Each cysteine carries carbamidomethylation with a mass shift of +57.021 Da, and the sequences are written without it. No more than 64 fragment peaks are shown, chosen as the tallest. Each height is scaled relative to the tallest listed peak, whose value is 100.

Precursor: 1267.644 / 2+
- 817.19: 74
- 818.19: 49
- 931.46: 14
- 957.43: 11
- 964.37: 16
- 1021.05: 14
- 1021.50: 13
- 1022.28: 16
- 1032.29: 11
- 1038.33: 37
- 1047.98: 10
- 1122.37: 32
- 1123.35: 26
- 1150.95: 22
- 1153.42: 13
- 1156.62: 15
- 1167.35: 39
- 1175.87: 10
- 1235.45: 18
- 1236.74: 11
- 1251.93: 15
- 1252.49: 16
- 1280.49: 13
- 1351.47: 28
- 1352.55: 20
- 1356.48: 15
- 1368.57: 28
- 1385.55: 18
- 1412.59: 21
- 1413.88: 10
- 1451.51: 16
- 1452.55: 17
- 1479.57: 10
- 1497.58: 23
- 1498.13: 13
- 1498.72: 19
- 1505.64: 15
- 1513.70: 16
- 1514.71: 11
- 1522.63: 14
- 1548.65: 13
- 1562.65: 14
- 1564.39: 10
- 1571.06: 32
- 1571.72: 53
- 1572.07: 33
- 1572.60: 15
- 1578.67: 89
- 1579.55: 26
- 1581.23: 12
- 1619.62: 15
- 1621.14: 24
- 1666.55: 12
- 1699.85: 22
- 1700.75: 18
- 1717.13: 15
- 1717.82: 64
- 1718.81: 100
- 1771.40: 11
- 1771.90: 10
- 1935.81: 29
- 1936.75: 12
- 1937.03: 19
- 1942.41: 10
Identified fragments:
ion	m/z
y_7	817.19
y_7 iso1	818.19
y_8	964.37
y_9	1021.50
y_10	1122.37
y_10 iso1	1123.35
y_11	1235.45
b_15	1412.59
y_13	1451.51
y_13 iso1	1452.55
b_16	1513.70
b_16 iso1	1514.71
b_18-18	1699.85
b_18-18 iso1	1700.75
b_18	1717.82
Possible identities: {"TIAAAGLAVTDVSEITGFPEIMDGR": 0.80, "AITAAGLAVTDVSEITGFPEIMDGR": 0.05, "anything else": 0.15}
The fragments do not clearly separate these candidates.
Measured neutral mass: 2533.273 Da

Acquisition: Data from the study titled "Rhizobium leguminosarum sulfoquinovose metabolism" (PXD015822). Source organism: Rhizobium cf. leguminosarum. Digestion was done with trypsin. The measurements used LTQ Orbitrap Elite as the mass spectrometer and CID for fragmentation. Expect fragment mass errors of up to 0.5 m/z.